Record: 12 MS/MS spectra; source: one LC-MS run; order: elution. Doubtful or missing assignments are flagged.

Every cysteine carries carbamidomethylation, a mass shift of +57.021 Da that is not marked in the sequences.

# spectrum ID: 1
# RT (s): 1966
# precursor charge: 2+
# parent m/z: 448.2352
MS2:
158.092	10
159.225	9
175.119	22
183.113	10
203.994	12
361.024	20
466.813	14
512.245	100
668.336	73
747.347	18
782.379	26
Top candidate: LNGVSYSR, probability 0.95
Theoretical neutral mass: 894.4559 Da | Precursor error: -0.1 ppm | Observed mass: 894.456 Da | Residues whose order the peaks leave open: G3-V4, S5-S7
What each peak is:
158.092 y1-NH3
175.119 y1
512.245 y4
668.336 y6
782.379 y7

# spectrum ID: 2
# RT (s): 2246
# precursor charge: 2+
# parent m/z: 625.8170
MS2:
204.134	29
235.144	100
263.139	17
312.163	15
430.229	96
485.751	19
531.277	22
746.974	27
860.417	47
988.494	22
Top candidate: YVQTVETPEGK, probability 0.90
Theoretical neutral mass: 1249.6190 Da | Precursor error: +0.3 ppm | Observed mass: 1249.619 Da | Residues whose order the peaks leave open: Y1-V2, Q3-E6, P8-E9, G10-K11
What each peak is:
204.134 y2
235.144 a2
263.139 b2
430.229 y4
531.277 y5
988.494 y9

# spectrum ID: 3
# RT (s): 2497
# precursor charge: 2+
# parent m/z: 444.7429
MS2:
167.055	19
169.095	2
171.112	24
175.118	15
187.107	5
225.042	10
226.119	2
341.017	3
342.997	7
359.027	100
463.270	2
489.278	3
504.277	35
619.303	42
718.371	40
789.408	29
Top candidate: VAVDSIER, probability 0.99
Theoretical neutral mass: 887.4712 Da | Precursor error: +0.0 ppm | Observed mass: 887.471 Da | Residues whose order the peaks leave open: S5-E7
What each peak is:
171.112 b2
175.118 y1
504.277 y4
619.303 y5
718.371 y6
789.408 y7

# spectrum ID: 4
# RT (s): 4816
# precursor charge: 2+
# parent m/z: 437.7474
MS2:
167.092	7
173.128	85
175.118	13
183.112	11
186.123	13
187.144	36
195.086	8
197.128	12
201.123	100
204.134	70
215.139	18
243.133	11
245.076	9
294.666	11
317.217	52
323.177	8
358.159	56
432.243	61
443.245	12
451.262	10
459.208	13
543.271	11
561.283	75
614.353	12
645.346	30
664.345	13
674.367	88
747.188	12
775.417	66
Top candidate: VTLEDLGK, probability 0.99
Theoretical neutral mass: 873.4807 Da | Precursor error: -0.6 ppm | Observed mass: 873.480 Da | Residues whose order the peaks leave open: G7-K8
What each peak is:
173.128 a2
183.112 b2-H2O
186.123 y2-H2O
187.144 TL-CO internal
197.128 TL-H2O internal
201.123 b2
204.134 y2
215.139 TL internal
243.133 LE internal
245.076 ED internal
317.217 y3
358.159 LED internal
432.243 y4
443.245 b4
459.208 TLED internal
543.271 y5-H2O
561.283 y5
674.367 y6
775.417 y7

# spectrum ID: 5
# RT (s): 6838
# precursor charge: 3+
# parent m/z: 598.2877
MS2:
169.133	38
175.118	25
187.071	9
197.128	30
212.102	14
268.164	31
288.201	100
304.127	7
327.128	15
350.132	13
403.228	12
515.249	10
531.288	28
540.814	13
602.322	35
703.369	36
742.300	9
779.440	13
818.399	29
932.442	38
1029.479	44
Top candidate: EGYFPVAPNDTAQDIR, probability 0.99
Theoretical neutral mass: 1791.8428 Da | Precursor error: -0.8 ppm | Observed mass: 1791.841 Da | Residues whose order the peaks leave open: E1-G2, F4-A7
What each peak is:
169.133 PV-CO internal
175.118 y1
187.071 b2
197.128 PV internal
212.102 PN internal
268.164 PVA internal
288.201 y2
327.128 PND internal
350.132 b3
403.228 y3
515.249 y9++
531.288 y4
602.322 y5
703.369 y6
818.399 y7
932.442 y8
1029.479 y9

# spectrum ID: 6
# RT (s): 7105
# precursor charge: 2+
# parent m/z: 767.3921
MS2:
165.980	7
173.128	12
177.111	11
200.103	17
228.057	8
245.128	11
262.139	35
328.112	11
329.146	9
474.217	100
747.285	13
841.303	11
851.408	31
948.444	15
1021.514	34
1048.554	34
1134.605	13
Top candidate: AAGAELGITYLPDDK, probability 0.90
Theoretical neutral mass: 1532.7722 Da | Precursor error: -1.7 ppm | Observed mass: 1532.770 Da | Residues whose order the peaks leave open: A1-G3, A4-E5, G7-I8, T9-L11, P12-D13, D14-K15
What each peak is:
200.103 b3
262.139 y2
328.112 PDD internal
329.146 AGAE internal
474.217 y4
851.408 y7
1021.514 y9
1134.605 y10

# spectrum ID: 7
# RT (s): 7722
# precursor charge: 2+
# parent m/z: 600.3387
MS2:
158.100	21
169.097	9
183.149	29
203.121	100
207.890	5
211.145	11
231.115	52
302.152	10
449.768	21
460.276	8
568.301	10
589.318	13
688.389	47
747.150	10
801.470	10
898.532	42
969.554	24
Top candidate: MVAPIVEEIAK, probability 0.99
Theoretical neutral mass: 1198.6631 Da | Precursor error: -0.2 ppm | Observed mass: 1198.663 Da | Residues whose order the peaks leave open: M1-V2, E8-K11
What each peak is:
169.097 AP internal
183.149 PI-CO internal
203.121 a2
211.145 PI internal
231.115 b2
302.152 b3
449.768 y8++
460.276 y4
568.301 PIVEE internal
589.318 y5
688.389 y6
801.470 y7
898.532 y8
969.554 y9

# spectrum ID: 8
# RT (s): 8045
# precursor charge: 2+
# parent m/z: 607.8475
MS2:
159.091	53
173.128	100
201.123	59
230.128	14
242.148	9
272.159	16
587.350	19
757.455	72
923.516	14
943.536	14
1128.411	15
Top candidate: SIAWGIAQQLK, probability 0.90
Theoretical neutral mass: 1213.6819 Da | Precursor error: -1.2 ppm | Observed mass: 1213.680 Da | Residues whose order the peaks leave open: S1-I2, G5-I6, A7-K11
What each peak is:
159.091 W immonium
173.128 a2
201.123 b2
242.148 QL internal
272.159 b3
587.350 y5
757.455 y7
943.536 y8

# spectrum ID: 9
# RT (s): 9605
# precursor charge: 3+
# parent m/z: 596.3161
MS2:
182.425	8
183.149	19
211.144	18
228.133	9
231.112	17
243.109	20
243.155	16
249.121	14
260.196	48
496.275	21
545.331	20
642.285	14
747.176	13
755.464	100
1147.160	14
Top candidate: NQGGLGDINYPLVADLK, probability 0.90
Theoretical neutral mass: 1785.9261 Da | Precursor error: +0.2 ppm | Observed mass: 1785.926 Da | Residues whose order the peaks leave open: N1-Q2, G3-D7, I8-Y10, P11-L12, V13-D15, L16-K17
What each peak is:
183.149 PL-CO internal
211.144 PL internal
228.133 IN internal
243.109 b2
260.196 y2
496.275 PLVAD internal
545.331 y5
642.285 b7
755.464 y7

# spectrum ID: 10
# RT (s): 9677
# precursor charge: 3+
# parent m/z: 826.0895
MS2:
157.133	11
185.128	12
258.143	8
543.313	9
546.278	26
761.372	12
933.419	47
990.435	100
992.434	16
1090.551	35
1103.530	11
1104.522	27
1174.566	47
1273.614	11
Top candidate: ALTTGVQYAQGLVALGGDDEQLEK, probability 0.90
Theoretical neutral mass: 2475.2493 Da | Precursor error: -1.1 ppm | Observed mass: 2475.247 Da | Residues whose order the peaks leave open: A1-L2, T3-V6, Q7-G11, G17-D18, D19-K24
What each peak is:
157.133 a2
185.128 b2
258.143 y2-H2O
543.313 b6
761.372 y6
933.419 y8
990.435 y9
1090.551 b11
1103.530 y10
1174.566 y11
1273.614 y12

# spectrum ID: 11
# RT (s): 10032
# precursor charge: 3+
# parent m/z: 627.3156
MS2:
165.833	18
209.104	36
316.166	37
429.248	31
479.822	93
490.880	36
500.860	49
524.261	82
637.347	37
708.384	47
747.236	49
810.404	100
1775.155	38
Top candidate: HAPAFLAFTNPTTNSYK, probability 0.90
Theoretical neutral mass: 1878.9264 Da | Precursor error: -0.8 ppm | Observed mass: 1878.925 Da | Residues whose order the peaks leave open: H1-A2, P3-F5, F8-N10, P11-K17
What each peak is:
209.104 b2
316.166 PAF internal
429.248 PAFL internal
524.261 b5
637.347 b6
708.384 b7
810.404 y7

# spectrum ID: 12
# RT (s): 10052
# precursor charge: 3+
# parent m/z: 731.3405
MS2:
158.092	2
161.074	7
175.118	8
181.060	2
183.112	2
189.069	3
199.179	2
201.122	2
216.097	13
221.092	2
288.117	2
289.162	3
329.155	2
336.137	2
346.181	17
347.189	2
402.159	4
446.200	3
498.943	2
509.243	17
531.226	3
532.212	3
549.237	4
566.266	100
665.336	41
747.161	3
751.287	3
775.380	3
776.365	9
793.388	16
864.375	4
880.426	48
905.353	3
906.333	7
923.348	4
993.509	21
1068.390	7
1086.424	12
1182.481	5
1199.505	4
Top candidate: no reliable match
Observed mass: 2191.000 Da

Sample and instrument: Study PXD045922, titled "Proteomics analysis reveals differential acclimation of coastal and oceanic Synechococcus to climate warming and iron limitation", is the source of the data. Two marine Synechococcus strains, an oceanic isolate (clade II) and a coastal isolate (clade CB5), were acclimated in semi-continuous triplicate cultures to iron-replete or iron-limited conditions at 27°C and 30°C to study how warming and iron limitation jointly shape physiology and the proteome. Proteomes were compared between temperature and iron treatments within each strain. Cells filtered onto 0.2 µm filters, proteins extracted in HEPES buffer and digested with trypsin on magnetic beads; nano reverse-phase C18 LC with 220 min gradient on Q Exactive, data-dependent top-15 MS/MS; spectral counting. The sample: organism: Synechococcus sp; material: cells; medium: Aquil synthetic seawater. The peptides result from digestion with trypsin. The instrument in this experiment was Q Exactive.